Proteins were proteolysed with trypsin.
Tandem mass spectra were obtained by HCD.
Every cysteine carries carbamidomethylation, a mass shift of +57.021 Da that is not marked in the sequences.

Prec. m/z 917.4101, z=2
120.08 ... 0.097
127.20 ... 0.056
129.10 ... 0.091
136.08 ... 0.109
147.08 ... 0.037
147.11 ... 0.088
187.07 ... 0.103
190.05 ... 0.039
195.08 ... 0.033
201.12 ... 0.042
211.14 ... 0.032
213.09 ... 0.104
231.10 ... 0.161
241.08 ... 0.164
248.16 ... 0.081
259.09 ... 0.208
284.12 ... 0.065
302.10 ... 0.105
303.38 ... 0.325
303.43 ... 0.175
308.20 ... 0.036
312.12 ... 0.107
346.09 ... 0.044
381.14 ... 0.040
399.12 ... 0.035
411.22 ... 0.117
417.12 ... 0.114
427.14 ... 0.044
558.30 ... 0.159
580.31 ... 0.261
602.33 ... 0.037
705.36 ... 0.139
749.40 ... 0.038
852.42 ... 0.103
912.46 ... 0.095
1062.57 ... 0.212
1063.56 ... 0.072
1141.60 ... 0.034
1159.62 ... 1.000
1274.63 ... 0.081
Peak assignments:
F immonium	120.08
y1-H2O	129.10
Y immonium	136.08
y1	147.11
internal-AD	187.07
internal-PL	211.14
internal-DP	213.09
a2	231.10
b2-H2O	241.08
y2	248.16
b2	259.09
internal-ADD	302.10
internal-PPL	308.20
b3-H2O	312.12
internal-DDD	346.09
y3	411.22
internal-ADDD	417.12
b4-H2O	427.14
y4	558.30
y9++	580.31
internal-PPLFF	602.33
y5	705.36
internal-PPLFFF	749.40
y6	852.42
y8	1062.57
y9-H2O	1141.60
y9	1159.62
Ranked matches:
#1 EEADDDPPLFFFYTK (prob. 99%)
Modifications: none
Formula: C87H116N16O28
Bonds covered: 9 of 14
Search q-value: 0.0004
Measured neutral mass: 1832.806 Da
Residues the ladder does not order: A3-D6, P8-L9